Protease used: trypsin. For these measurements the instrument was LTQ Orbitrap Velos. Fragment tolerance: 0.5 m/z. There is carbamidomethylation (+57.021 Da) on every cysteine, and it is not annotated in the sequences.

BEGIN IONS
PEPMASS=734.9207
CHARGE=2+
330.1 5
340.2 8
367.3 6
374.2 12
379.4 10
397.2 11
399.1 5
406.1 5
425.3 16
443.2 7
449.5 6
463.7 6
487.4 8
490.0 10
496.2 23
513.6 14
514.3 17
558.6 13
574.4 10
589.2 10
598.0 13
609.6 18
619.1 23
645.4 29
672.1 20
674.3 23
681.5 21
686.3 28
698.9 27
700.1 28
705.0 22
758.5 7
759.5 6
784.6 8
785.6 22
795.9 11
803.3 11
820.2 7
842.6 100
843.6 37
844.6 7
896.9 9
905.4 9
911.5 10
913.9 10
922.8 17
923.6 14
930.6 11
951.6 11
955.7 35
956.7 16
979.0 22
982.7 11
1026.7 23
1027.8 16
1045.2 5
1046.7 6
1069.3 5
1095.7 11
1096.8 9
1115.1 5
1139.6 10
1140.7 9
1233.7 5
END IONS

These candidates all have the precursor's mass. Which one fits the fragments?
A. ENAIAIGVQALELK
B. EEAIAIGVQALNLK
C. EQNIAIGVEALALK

EEAIAIGVQALNLK, labeled B.

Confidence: near certain
Fragment annotation: 330.1 [b3], 374.2 [y3], 425.3 [b4-H2O], 443.2 [b4], 487.4 [y4], 496.2 [b5-H2O], 514.3 [b5], 686.3 [y6], 785.6 [y7], 842.6 [y8], 843.6 [y8 isotope], 911.5 [b9], 955.7 [y9], 956.7 [y9 isotope], 1026.7 [y10], 1027.8 [y10 isotope], 1095.7 [b11], 1096.8 [b11 isotope], 1139.6 [y11]